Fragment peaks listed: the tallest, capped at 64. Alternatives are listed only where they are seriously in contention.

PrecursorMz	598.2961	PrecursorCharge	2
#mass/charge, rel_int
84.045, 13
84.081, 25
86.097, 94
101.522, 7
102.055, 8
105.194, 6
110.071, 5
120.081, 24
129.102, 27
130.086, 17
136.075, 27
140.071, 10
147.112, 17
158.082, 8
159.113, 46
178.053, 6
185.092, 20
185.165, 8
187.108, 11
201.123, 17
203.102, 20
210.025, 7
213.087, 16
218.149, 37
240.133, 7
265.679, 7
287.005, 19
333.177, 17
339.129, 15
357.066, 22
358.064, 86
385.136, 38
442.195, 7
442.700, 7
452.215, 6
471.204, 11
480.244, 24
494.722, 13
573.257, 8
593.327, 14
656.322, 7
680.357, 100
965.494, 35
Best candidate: ETGDISLFDAK
How sure: 99%
Monoisotopic mass: 1194.5768 Da
Mass error: +0.7 ppm
Backbone bonds with an ion: 7 of 10
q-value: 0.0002
Protein: Uncharacterized conserved protein UCP028846 (Fjoh_2716, A5FGD5)
Protein positions: 200-210
Protein's organism: Flavobacterium johnsoniae
Labelled peaks: 84.045 = immonium E-H2O, 84.081 = immonium K-NH3, 86.097 = immonium L/I, 102.055 = a1, 120.081 = immonium F, 129.102 = y1-H2O, 130.086 = y1-NH3, 147.112 = y1, 201.123 = y2-NH3, 203.102 = a2, 213.087 = b2-H2O, 218.149 = y2, 333.177 = y3, 385.136 = b4-H2O, 480.244 = y4, 593.327 = y5, 680.357 = y6, 965.494 = y9

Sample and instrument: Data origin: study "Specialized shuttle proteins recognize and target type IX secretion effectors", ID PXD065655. Sampled organism(s): Flavobacterium johnsoniae. Cells cross-linked with DSSO, lysed in DDM, anti-GFP agarose pull-down, short SDS-PAGE stacking, in-gel trypsin digest; nanoLC C18 50 cm, Q Exactive Plus, data-dependent top-10 HCD, label-free quantification. Sample conditions: strain: CJ1827 (streptomycin-resistant derivative of ATCC 17061); material: cell lysate; medium: Casitone Yeast Extract (CYE); extract: anti-GFP co-immunoprecipitation after DSSO cross-linking. Proteins were proteolysed with trypsin. The measurements were made on Q Exactive Plus. Fragment m/z values are singly charged equivalents where a charge could be assigned, and as recorded otherwise.